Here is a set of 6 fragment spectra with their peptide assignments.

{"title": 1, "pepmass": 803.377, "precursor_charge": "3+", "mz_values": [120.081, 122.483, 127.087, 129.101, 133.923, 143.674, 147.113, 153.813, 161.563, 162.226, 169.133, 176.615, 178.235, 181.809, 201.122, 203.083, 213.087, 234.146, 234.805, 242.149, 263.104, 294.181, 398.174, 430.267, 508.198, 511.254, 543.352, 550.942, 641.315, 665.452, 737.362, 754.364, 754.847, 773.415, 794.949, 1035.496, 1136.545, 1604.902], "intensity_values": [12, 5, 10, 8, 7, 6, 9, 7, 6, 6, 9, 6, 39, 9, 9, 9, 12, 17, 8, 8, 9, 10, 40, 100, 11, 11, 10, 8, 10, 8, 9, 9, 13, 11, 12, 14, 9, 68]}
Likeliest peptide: AMPDLSLDESNVTDFDDIPVSK
Reliability: 90%
Peak labels: 120.081 -> F immonium, 129.101 -> y1-H2O, 147.113 -> y1, 203.083 -> b2, 234.146 -> y2, 430.267 -> y4, 543.352 -> y5, 641.315 -> internal-PDLSLD, 773.415 -> y7, 1035.496 -> y9, 1136.545 -> y10

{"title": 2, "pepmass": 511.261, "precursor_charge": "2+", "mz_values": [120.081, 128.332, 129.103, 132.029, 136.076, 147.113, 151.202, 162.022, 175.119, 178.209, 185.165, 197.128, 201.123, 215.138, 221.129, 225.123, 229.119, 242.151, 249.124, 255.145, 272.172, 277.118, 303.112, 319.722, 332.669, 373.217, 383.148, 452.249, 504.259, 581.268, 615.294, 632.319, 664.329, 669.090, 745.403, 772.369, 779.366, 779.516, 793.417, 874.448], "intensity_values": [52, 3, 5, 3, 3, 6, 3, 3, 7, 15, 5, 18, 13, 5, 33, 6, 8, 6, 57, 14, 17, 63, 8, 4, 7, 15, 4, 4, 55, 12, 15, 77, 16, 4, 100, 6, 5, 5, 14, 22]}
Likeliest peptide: FEIQMTPR
Reliability: 99%
Peak labels: 120.081 -> F immonium, 175.119 -> y1, 242.151 -> internal-IQ, 249.124 -> a2, 255.145 -> y2-NH3, 272.172 -> y2, 277.118 -> b2, 373.217 -> y3, 504.259 -> y4, 615.294 -> y5-NH3, 632.319 -> y5, 745.403 -> y6, 874.448 -> y7

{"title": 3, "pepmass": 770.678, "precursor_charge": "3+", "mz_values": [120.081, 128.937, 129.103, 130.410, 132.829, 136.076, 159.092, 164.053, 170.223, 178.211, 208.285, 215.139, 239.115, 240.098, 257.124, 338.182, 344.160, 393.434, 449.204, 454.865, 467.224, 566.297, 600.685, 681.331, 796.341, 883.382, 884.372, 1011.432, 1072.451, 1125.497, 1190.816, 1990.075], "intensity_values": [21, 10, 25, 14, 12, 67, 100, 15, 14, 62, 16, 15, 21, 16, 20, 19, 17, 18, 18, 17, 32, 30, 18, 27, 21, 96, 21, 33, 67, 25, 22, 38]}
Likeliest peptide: KYSDNFTSELNQSDDVEYR
Reliability: 99%
Peak labels: 120.081 -> F immonium, 136.076 -> Y immonium, 338.182 -> y2, 467.224 -> y3, 566.297 -> y4, 681.331 -> y5, 796.341 -> y6, 883.382 -> y7, 1011.432 -> y8, 1072.451 -> b9, 1125.497 -> y9

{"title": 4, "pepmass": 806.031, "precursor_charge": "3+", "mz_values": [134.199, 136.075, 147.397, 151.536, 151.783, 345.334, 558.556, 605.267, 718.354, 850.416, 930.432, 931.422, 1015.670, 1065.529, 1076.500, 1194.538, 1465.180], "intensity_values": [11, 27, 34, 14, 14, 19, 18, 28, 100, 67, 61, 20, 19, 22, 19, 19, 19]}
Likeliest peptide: FDRGEIPDYEESQSDTGTELK
Reliability: 90%
Peak labels: 136.075 -> Y immonium, 605.267 -> b5, 718.354 -> b6, 850.416 -> y8, 930.432 -> b8, 1194.538 -> y11

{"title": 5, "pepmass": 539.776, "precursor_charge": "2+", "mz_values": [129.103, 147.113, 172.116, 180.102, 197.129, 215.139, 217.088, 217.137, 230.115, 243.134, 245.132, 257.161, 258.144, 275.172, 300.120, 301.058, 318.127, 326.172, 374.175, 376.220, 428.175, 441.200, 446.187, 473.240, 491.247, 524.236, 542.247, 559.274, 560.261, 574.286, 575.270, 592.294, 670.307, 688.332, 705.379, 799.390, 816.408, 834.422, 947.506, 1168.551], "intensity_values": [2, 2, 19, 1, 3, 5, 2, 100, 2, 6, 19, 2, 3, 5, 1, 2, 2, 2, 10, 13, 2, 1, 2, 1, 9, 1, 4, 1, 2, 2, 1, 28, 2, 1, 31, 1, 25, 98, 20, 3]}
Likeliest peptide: MIEITDTQK
Reliability: 99%
Peak labels: 129.103 -> y1-H2O, 147.113 -> y1, 197.129 -> internal-IT-H2O, 215.139 -> internal-IT, 217.137 -> a2, 230.115 -> internal-TQ, 243.134 -> internal-IE, 245.132 -> b2, 257.161 -> y2-H2O, 258.144 -> y2-NH3, 275.172 -> y2, 374.175 -> b3, 376.220 -> y3, 446.187 -> internal-TDTQ, 473.240 -> y4-H2O, 491.247 -> y4, 574.286 -> y5-H2O, 575.270 -> y5-NH3, 592.294 -> y5, 705.379 -> y6, 816.408 -> y7-H2O, 834.422 -> y7, 947.506 -> y8

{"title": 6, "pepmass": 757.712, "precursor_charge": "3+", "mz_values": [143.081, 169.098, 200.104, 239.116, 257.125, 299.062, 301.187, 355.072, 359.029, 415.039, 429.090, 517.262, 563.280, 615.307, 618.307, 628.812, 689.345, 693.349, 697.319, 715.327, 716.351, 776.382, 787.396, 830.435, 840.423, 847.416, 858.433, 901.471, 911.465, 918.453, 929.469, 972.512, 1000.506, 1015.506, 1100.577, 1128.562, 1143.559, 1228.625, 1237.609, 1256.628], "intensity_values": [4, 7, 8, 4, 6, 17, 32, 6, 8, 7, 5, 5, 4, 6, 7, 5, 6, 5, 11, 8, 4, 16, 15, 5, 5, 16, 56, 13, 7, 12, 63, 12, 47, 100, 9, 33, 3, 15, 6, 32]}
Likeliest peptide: TDRLETAAAAQQPAASATSEPGK
Reliability: 99%
Peak labels: 143.081 -> internal-AA, 169.098 -> internal-PA, 200.104 -> internal-AQ, 257.125 -> internal-QQ, 301.187 -> y3, 517.262 -> y5, 563.280 -> y12-H2O²⁺, 615.307 -> b5, 618.307 -> y6, 628.812 -> b12²⁺, 689.345 -> y7, 716.351 -> b6, 776.382 -> y8, 787.396 -> b7, 830.435 -> a8, 840.423 -> b8-H2O, 847.416 -> y9, 858.433 -> b8, 901.471 -> a9, 911.465 -> b9-H2O, 918.453 -> y10, 929.469 -> b9, 972.512 -> a10, 1000.506 -> b10, 1015.506 -> y11, 1100.577 -> a11, 1128.562 -> b11, 1143.559 -> y12, 1228.625 -> a12, 1256.628 -> b12

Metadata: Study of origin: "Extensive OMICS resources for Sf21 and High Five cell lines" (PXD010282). The study's record names Spodoptera frugiperda and Trichoplusia ni. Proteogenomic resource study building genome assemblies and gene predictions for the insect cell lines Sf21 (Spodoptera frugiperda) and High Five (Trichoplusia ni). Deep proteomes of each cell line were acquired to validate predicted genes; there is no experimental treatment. Proteins were subjected to digestion with trypsin. Note that fragments of known charge are reported as if singly charged.